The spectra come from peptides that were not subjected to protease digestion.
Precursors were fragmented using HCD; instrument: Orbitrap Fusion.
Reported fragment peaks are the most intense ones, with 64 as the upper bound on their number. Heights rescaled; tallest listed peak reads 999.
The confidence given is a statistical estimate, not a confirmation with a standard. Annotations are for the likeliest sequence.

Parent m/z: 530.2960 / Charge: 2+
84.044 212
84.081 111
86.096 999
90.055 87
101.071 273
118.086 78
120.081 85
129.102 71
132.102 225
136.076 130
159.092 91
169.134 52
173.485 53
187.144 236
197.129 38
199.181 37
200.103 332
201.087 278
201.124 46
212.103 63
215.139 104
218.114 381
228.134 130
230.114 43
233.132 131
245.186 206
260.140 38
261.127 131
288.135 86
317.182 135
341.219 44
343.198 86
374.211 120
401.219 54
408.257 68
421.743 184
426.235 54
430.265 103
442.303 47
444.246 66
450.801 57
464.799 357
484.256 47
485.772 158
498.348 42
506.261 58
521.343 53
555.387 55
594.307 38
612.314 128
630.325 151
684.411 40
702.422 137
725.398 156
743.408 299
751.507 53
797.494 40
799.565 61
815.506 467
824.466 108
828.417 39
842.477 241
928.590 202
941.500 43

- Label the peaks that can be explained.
  84.044 [imm Q-NH3]; 86.096 [imm L/I]; 90.055 [y1]; 101.071 [imm Q]; 159.092 [imm W]; 187.144 [a2]; 197.129 [b2-H2O]; 200.103 [y2-H2O]; 201.087 [y2-NH3]; 212.103 [int(QT-H2O)]; 215.139 [b2]; 218.114 [y2]; 228.134 [int(VQ)]; 230.114 [int(QT)]; 260.140 [int(TW-CO)]; 288.135 [int(TW)]; 317.182 [y3]; 341.219 [int(LVQ)]; 343.198 [b3]; 401.219 [int(TWL)]; 426.235 [b4-H2O]; 430.265 [y4]; 444.246 [b4]; 612.314 [b5-H2O]; 630.325 [b5]; 725.398 [b6-H2O]; 743.408 [b6]; 824.466 [b7-H2O]; 842.477 [b7]; 941.500 [y8-NH3]

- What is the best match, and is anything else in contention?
  #1 TLQTWLVQA (confidence 99%)

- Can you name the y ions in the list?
  y1, y2, y3 and y4.

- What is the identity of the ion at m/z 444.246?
  m/z 444.246 is due to b4, that is, the first 4 residues (TLQT), charge 1+.

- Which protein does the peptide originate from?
  Interleukin-6 receptor subunit beta (IL6ST, P40189), residues 3 to 11.